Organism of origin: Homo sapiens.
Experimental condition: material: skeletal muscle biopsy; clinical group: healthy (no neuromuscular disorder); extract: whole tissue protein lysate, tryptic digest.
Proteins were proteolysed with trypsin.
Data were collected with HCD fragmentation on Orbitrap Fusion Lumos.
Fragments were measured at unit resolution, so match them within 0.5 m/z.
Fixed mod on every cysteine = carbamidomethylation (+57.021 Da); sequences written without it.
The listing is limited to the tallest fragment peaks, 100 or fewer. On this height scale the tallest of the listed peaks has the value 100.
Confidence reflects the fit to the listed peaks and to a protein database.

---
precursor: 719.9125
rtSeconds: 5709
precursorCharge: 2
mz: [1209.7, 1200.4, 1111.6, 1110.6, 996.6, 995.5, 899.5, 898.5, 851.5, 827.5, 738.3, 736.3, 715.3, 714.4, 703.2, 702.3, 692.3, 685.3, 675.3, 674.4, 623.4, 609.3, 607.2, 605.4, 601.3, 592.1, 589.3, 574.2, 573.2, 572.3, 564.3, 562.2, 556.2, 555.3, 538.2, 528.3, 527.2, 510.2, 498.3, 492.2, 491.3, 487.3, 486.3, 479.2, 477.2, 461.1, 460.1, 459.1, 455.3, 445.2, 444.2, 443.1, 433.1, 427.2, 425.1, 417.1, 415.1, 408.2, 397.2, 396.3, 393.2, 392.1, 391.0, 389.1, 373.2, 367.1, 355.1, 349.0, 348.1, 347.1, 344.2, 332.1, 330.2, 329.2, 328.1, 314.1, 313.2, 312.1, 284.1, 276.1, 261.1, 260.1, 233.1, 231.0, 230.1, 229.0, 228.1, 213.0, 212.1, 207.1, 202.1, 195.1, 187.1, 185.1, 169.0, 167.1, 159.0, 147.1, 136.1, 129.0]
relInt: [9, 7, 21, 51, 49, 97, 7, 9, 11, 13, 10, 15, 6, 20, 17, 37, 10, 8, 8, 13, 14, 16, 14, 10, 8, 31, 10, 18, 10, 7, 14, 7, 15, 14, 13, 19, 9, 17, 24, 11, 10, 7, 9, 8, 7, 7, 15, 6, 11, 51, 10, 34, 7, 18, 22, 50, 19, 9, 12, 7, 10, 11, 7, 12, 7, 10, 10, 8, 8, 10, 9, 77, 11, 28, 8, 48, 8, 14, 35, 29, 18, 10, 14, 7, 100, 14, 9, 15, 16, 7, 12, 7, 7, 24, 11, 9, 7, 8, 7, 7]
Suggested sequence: DNVDPAILDLIIK
Assignment confidence: 0.99
Competing matches: n/a
Chemical formula: C65H111N15O21 | Bonds covered: 11 of 12 | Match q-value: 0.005 | Species: Homo sapiens | Precursor neutral mass: 1437.810 Da
Fragment ions: {"230.1": "b2", "995.5": "y9", "1110.6": "y10", "996.6": "y9 13C", "329.2": "b3", "498.3": "y9(2+)", "1111.6": "y10 13C", "714.4": "y6", "427.2": "b4-17", "212.1": "b2-18", "312.1": "b3-17", "827.5": "y7", "202.1": "a2", "605.4": "y11(2+)", "260.1": "y2", "1209.7": "y11", "486.3": "y4", "898.5": "y8", "147.1": "y1", "601.3": "y5", "373.2": "y3", "129.0": "y1-18", "715.3": "y6 13C"}